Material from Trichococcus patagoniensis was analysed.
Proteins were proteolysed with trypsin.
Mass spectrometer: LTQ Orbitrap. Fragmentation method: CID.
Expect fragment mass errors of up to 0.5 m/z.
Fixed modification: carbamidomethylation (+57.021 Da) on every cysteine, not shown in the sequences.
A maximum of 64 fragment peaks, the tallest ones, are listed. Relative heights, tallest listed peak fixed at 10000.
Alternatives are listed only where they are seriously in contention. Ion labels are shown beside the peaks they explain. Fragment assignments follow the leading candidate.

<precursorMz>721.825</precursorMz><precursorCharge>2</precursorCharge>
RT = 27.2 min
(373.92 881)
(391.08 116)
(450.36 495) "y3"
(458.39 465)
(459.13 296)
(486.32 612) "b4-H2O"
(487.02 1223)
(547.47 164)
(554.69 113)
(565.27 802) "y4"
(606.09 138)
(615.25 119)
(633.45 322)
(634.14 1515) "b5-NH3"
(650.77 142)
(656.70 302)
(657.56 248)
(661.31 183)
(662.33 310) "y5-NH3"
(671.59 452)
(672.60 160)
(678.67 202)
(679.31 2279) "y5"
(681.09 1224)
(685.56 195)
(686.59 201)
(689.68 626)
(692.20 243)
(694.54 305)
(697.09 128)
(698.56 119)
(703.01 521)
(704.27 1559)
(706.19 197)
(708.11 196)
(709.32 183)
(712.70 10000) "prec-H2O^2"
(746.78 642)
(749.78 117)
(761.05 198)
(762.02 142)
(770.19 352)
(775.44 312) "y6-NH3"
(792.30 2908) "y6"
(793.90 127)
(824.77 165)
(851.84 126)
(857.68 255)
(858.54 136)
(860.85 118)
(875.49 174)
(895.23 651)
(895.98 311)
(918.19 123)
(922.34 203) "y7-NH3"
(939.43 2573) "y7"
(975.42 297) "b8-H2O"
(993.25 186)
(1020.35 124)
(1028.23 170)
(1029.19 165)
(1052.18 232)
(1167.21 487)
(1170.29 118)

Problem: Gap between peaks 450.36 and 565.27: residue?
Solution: Difference 114.91, in line with aspartate (D) (residue mass 115.03).

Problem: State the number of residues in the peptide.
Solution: It contains 11 residues.

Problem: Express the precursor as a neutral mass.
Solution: 1441.635 Da, obtained as 2 × (m/z − 1.00728).

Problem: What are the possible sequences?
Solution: QM[+15.9949]DLFLNDM[+15.9949]QR (confidence 99%)

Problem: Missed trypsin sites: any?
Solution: Zero missed sites.

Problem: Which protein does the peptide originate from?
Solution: Trigger factor (tig, A0A2T5ILQ5), residues 316 to 326.

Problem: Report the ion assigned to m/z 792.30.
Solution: m/z 792.30: y6, the last 6 residues (LNDMQR), charge 1+.

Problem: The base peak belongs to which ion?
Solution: The ion at m/z 712.70 is prec-H2O^2, corresponding to the whole peptide after loss of water.